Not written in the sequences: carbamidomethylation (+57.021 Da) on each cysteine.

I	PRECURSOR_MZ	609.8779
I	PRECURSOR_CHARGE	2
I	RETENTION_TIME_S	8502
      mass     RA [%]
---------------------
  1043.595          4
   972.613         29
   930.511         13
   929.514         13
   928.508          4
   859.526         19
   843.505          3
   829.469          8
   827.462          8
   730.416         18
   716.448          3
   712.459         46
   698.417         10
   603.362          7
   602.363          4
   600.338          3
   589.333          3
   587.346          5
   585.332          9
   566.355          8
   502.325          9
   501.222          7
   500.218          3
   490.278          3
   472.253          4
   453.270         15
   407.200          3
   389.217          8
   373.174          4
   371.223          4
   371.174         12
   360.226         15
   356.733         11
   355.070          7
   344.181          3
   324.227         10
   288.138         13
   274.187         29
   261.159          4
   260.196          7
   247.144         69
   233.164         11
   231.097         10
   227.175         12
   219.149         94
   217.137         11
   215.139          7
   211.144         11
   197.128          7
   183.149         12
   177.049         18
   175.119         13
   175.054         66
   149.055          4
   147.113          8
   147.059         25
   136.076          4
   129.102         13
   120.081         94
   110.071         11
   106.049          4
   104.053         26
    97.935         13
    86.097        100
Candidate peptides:
* FVLFPILELK: 99%
Elemental formula: C63H99N11O13; Monoisotopic mass: 1217.7424 Da; Error: -0.9 ppm; Share of listed intensity explained: 58%; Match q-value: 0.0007; From protein: Tyrosine--tRNA ligase (NEMVEDRAFT_v1g217910, A7SV20); Location: 271-280; Measured neutral mass: 1217.741 Da; Residues whose order the peaks leave open: F1-V2, P5-I6, L7-E8
Assigned peaks: imm. L/I = 86.10, imm. F = 120.08, y1-18 = 129.10, y1 = 147.11, PI-28 internal = 183.15, PI internal = 211.14, a2 = 219.15, IL internal = 227.18, LF-28 internal = 233.16, b2 = 247.14, y2 = 260.20, LF internal = 261.16, PIL internal = 324.23, y6^2+ = 356.73, b3 = 360.23, PILE internal = 453.27, y4 = 502.33, PILEL internal = 566.36, y6 = 712.46, y7 = 859.53, y8 = 972.61

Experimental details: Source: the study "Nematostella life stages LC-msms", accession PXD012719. The sample was taken from Nematostella vectensis. The protein sample was treated with trypsin for digestion. Instrument = Q Exactive; fragmentation = HCD.